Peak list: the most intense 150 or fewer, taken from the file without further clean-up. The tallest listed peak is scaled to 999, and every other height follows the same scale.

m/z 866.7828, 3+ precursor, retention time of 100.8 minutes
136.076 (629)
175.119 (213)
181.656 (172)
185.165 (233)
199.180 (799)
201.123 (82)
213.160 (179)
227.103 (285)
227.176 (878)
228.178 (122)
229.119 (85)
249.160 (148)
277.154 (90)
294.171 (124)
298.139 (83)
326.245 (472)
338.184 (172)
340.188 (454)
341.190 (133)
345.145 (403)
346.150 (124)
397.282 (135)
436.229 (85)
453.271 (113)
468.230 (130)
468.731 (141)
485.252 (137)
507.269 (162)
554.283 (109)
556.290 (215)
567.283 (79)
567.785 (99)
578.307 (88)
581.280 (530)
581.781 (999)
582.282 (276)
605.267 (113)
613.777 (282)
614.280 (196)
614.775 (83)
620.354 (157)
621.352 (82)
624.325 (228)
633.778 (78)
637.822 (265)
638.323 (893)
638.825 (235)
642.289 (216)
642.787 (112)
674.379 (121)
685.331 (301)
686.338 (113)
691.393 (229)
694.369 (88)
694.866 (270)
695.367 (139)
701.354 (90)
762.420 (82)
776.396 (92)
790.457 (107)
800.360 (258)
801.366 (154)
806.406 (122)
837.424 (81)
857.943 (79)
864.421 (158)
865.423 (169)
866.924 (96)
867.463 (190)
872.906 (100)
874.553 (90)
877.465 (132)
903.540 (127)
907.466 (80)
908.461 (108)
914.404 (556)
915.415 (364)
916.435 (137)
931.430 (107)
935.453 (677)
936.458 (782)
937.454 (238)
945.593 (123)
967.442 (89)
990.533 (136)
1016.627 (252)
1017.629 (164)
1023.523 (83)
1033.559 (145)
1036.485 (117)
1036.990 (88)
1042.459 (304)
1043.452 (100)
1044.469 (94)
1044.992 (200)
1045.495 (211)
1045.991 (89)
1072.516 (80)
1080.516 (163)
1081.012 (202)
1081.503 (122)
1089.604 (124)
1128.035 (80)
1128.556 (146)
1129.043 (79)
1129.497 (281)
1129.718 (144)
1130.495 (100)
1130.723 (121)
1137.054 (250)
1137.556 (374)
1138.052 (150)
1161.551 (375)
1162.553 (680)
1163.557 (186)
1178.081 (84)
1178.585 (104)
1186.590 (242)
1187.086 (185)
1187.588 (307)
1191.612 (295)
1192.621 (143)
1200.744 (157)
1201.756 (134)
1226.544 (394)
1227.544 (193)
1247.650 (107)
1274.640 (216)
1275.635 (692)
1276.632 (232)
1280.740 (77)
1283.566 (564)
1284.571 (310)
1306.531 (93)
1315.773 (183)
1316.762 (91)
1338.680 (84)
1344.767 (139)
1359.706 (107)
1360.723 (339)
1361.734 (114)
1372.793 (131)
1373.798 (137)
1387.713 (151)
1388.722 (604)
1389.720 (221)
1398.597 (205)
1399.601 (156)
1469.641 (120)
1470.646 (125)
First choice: LLVLAGVAHAALADGPSQNDEAFYR (0.99)
Chemical formula: C116H180N32O36 | Mass error: +1.1 ppm | Explained intensity: 44% | From protein: Broad-specificity linear acyl-CoA dehydrogenase FadE5 (fadE15, O53158) | Position in protein: 546-570 | Species: Mycobacterium tuberculosis
Peak labels: 136.08 (immonium Y), 175.12 (y1), 199.18 (a2), 227.18 (b2), 228.18 (b2 isotope), 326.25 (b3), 338.18 (y2), 397.28 (internal LVLA), 468.23 (y3-NH3), 485.25 (y3), 556.29 (y4), 605.27 (y10-NH3++), 613.78 (y10++), 614.28 (y10++ isotope), 633.78 (y11-NH3++), 642.29 (y11++), 642.79 (y11++ isotope), 685.33 (y5), 686.34 (y5 isotope), 800.36 (y6), 801.37 (y6 isotope), 874.55 (b9), 914.40 (y7), 915.42 (y7 isotope), 931.43 (y17++), 945.59 (b10), 1016.63 (b11), 1017.63 (b11 isotope), 1036.49 (y20-NH3++), 1036.99 (y20-NH3++ isotope), 1042.46 (y8), 1044.99 (y20++), 1045.50 (y20++ isotope), 1045.99 (y20++ 2nd isotope), 1080.52 (y21++), 1081.01 (y21++ isotope), 1129.50 (y9), 1129.72 (b12), 1130.50 (y9 isotope), 1130.72 (b12 isotope), 1137.05 (y22++), 1137.56 (y22++ isotope), 1138.05 (y22++ 2nd isotope), 1178.08 (y23-NH3++), 1178.59 (y23-NH3++ isotope), 1186.59 (y23++), 1187.09 (y23++ isotope), 1187.59 (y23++ 2nd isotope), 1200.74 (b13), 1201.76 (b13 isotope), 1226.54 (y10), 1227.54 (y10 isotope), 1283.57 (y11), 1284.57 (y11 isotope), 1315.77 (b14), 1372.79 (b15), 1373.80 (b15 isotope), 1398.60 (y12), 1399.60 (y12 isotope), 1469.64 (y13), 1470.65 (y13 isotope)

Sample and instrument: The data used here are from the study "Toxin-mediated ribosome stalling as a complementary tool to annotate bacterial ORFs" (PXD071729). The material is from Mycobacterium tuberculosis H37Rv. Protein cleavage by trypsin. The instrument in this experiment was Orbitrap Eclipse.